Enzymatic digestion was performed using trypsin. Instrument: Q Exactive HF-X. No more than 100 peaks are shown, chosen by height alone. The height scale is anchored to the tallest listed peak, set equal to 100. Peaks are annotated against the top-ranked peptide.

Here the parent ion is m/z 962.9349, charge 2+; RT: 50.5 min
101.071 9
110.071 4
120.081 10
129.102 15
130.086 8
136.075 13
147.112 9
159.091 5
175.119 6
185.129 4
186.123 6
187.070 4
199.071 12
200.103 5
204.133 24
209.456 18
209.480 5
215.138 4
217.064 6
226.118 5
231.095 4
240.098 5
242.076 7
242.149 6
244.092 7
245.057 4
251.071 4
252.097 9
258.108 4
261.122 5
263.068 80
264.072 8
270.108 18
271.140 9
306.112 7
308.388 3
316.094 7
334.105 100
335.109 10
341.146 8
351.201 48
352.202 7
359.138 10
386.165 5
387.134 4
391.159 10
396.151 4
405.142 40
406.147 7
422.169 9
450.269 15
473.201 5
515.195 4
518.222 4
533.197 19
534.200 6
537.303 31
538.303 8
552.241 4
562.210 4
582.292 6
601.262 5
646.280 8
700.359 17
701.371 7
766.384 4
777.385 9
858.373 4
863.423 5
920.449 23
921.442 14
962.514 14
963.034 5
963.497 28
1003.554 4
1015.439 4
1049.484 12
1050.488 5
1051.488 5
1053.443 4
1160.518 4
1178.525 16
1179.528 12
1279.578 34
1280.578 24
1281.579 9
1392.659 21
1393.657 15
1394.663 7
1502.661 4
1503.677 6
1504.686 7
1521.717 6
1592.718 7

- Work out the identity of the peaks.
  y1: 147.11
y2: 204.13
y3: 351.20
y4: 450.27
y5: 537.30
y6: 700.36
y7: 863.42
y8: 920.45
y9: 1049.48
y10: 1178.53
y11: 1279.58
y12: 1392.66
b2: 263.07
b3: 334.11
b4: 405.14
b5: 533.20
b6: 646.28
y1-H2O: 129.10
y1-NH3: 130.09
y2-H2O: 186.12
y10-H2O: 1160.52
y13-NH3: 1503.68
b2-CH4SO: 199.07
b2-H2O: 245.06
b3-CH4SO: 270.11
b3-H2O: 316.09
b4-CH4SO: 341.15
b4-H2O: 387.13
b5-H2O: 515.20
a3: 306.11
DA internal: 187.07
AQ internal: 200.10
LT internal: 215.14
TE internal: 231.10
QL internal: 242.15
DAA internal: 258.11
AAQ internal: 271.14
DAAQ internal: 386.17
immonium Q: 101.07
immonium F: 120.08
immonium Y: 136.08
b2 13C: 264.07
b3 13C: 335.11
y3 13C: 352.20
b4 13C: 406.15
b5 13C: 534.20
y5 13C: 538.30
y9 13C: 1050.49
y9 13C2: 1051.49
y10 13C: 1179.53
y11 13C: 1280.58
y11 13C2: 1281.58
y12 13C: 1393.66
y12 13C2: 1394.66
y13-NH3 13C: 1504.69

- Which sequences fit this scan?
  M(ox)DAAQLTEEGYYSVFGK (prob. 0.99)

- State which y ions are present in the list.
  y1, y2, y3, y4, y5, y6, y7, y8, y9, y10, y11 and y12.

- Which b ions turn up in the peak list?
  b2, b3, b4, b5 and b6.